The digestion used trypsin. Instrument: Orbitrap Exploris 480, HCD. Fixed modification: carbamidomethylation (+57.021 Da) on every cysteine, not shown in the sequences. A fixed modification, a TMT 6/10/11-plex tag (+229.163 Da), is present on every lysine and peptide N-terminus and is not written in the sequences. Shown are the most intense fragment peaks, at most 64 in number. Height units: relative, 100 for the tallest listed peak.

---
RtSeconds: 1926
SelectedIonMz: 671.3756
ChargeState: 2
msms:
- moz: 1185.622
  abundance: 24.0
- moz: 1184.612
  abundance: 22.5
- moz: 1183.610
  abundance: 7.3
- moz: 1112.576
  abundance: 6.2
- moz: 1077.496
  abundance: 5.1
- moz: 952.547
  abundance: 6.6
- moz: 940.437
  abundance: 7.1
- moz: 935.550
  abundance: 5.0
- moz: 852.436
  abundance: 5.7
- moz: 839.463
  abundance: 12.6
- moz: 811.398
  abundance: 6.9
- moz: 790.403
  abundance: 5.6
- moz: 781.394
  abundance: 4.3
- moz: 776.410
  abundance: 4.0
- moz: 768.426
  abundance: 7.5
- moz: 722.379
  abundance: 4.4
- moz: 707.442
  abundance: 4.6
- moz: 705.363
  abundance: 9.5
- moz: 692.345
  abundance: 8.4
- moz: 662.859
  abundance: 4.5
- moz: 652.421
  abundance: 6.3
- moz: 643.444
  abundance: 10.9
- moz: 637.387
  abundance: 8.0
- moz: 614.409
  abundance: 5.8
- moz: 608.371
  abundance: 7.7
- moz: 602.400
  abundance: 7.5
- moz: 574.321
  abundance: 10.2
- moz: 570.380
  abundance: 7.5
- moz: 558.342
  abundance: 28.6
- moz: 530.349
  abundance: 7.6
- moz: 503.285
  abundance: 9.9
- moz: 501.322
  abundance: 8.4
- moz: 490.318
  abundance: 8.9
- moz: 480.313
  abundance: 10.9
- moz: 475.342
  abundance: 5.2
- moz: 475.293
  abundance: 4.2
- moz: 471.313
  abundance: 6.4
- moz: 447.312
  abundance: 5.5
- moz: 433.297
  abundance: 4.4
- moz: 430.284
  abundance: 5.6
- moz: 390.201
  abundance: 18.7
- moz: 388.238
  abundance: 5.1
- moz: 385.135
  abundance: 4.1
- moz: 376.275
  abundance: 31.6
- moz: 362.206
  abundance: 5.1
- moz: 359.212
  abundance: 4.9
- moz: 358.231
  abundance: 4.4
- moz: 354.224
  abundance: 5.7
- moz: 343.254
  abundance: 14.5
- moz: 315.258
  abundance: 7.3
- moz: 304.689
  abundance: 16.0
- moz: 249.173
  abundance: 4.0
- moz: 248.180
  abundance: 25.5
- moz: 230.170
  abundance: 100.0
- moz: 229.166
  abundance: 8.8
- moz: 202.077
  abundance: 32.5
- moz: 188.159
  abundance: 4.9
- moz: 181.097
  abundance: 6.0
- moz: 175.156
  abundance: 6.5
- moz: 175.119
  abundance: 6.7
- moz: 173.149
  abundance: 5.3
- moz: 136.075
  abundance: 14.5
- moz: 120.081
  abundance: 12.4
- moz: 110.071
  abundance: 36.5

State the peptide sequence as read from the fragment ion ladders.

Since the precursor at m/z 671.3756 has charge 2+, its neutral mass is 1340.737 Da.

y series, read from the C-terminus, beginning at water plus a proton (19.018):
y1 376.275: +357.257 = K(+229.16)
y2 490.318: +114.043 = N
y3 637.387: +147.069 = F
y4 768.426: +131.039 = M
y5 839.463: +71.037 = A
y6 952.547: +113.084 = L/I
Difference between MH+ and the last y ion: 389.20 = C(+57.02) with the terminal +229.16

b-ion series, N-terminus onward, starting at 1.007 (a proton):
b1 390.201: +389.194 = C(+57.02) with the terminal +229.16
b2 503.285: +113.084 = L/I
b3 574.321: +71.036 = A
b4 705.363: +131.042 = M
b5 852.436: +147.073 = F
What is left from the last b ion to MH+ less water: 471.30 = possibly K(+229.16) + N

With a calculated mass of 1340.735 Da, CIAMFNK is the matched peptide. Telling L from I takes more than these masses.

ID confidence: confident
Peak annotations:
mz,ion
376.275,y1
490.318,y2
637.387,y3
768.426,y4
839.463,y5
952.547,y6
390.201,b1
503.285,b2
574.321,b3
705.363,b4
852.436,b5
362.206,a1
475.293,a2
662.859,precursor-NH3++
120.081,imm. F
230.170,cleaved tag